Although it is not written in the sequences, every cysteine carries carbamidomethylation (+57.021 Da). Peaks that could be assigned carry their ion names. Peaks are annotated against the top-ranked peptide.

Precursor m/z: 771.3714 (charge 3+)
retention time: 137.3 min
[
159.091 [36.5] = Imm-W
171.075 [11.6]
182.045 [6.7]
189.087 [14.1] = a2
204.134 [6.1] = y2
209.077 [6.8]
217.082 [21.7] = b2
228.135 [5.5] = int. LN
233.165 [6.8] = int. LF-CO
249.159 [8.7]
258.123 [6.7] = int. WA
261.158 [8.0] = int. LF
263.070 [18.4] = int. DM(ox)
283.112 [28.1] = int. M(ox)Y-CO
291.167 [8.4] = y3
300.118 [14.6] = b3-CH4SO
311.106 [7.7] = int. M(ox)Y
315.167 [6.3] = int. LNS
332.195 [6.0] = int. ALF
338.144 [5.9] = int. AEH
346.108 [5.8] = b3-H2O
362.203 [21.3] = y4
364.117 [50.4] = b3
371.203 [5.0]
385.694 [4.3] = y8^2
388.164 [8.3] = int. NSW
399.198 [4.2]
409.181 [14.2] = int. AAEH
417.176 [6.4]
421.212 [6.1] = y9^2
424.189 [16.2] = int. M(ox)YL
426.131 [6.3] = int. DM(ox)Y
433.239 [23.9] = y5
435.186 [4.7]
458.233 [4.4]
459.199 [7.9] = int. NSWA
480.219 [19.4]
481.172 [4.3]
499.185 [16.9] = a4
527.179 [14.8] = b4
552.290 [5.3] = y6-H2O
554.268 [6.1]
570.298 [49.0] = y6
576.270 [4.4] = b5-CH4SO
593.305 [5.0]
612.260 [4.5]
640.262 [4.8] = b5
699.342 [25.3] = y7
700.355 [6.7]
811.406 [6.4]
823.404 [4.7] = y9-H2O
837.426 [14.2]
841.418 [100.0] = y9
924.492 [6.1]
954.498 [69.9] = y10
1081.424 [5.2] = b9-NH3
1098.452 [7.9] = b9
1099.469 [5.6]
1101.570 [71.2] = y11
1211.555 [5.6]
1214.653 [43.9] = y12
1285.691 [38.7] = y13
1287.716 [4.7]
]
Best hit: TDM(ox)YLNSWALFLAAEHAASGK
Confidence: very strong
Other possibilities: nothing close
Modified residues: oxidation on M3
Calculated monoisotopic mass: 2311.0943 Da
Intensity explained: 85%
Backbone bonds with an ion: 16 of 20
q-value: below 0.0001
Measured neutral mass: 2311.092 Da

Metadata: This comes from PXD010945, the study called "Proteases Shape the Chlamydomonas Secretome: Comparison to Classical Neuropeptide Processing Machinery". Sampled organism(s): Chlamydomonas reinhardtii. Sample details: material: soluble secretome of mating gametes; extract: SDS-PAGE gel slice, tryptic digest. The proteins had been digested by trypsin. MS used: Orbitrap Fusion.